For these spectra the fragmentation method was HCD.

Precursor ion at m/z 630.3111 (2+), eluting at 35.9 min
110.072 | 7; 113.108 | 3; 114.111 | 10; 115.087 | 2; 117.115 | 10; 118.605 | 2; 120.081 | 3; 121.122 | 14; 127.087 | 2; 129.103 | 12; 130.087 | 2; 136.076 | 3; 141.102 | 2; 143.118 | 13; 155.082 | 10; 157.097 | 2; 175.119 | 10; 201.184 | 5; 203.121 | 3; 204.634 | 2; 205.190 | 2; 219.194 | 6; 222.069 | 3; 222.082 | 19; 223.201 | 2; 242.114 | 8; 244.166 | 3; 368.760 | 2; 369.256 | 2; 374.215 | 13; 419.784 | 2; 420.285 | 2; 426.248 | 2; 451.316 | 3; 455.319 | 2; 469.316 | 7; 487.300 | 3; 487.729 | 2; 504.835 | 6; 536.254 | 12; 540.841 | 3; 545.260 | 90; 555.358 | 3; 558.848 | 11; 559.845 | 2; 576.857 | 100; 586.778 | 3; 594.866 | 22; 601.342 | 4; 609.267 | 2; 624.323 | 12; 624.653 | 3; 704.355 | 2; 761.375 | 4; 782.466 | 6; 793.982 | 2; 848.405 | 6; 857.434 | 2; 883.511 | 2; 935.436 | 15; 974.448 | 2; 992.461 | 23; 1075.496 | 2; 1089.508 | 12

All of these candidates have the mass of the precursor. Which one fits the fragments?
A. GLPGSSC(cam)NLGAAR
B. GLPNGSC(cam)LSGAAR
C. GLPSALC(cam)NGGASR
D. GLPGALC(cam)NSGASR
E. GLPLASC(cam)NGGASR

The answer is GLPGSSC(cam)NLGAAR, option A. Matches (b and y ions) = 10 for A, 5 for B, 4 for C, 5 for D and 4 for E.

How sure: firm
Annotation: a2 (143.118), y1 (175.119), int(PGS) (242.114), y4 (374.215), y5 (487.300), y10-H2O 2+ (487.729), y11-H2O 2+ (536.254), y11 2+ (545.260), y6 (601.342), y7 (761.375), y8 (848.405), y9 (935.436), y10-H2O (974.448), y10 (992.461), y11 (1089.508)